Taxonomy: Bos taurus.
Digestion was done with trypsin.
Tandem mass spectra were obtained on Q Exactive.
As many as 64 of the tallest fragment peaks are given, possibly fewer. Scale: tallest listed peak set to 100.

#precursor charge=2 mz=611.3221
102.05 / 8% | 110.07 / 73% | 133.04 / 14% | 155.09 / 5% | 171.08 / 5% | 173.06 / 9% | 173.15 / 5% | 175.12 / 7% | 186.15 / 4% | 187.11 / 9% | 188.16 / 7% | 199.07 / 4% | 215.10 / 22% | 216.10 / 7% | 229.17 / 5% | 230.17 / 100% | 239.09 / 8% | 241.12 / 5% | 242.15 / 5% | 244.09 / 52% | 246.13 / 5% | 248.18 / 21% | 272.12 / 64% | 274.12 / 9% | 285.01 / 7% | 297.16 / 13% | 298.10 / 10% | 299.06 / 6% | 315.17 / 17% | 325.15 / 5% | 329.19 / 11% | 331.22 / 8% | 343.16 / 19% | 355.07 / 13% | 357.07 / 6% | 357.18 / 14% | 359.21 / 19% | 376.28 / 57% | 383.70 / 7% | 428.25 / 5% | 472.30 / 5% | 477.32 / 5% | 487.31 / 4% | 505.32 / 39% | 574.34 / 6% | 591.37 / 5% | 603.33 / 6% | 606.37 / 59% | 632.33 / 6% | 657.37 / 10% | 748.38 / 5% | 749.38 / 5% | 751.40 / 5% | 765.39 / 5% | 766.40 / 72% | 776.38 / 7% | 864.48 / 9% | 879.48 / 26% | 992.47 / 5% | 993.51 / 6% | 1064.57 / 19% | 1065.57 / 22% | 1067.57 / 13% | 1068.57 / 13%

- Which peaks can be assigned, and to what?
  {"Imm-E": 102.05, "Imm-C(cam)": 133.04, "a2": 187.11, "b2": 215.10, "intact tag": 230.17, "internal GAL": 242.15, "internal DGA": 244.09, "b3": 272.12, "a4": 315.17, "b4-H2O": 325.15, "b4": 343.16, "internal DGAL": 357.18, "y1": 376.28, "y4++": 383.70, "y2-H2O": 487.31, "y2": 505.32, "y3": 606.37, "y4-H2O": 748.38, "y4": 766.40, "y5": 879.48}

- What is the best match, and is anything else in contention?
  * VDGALC(+57.02)TEK(+229.16), 99%

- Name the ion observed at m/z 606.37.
  The peak at m/z 606.37 is the ion y3, which here means the last 3 residues (TEK), charge 1+.

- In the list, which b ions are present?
  b2, b3 and b4.

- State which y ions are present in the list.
  y1, y2, y3, y4 and y5.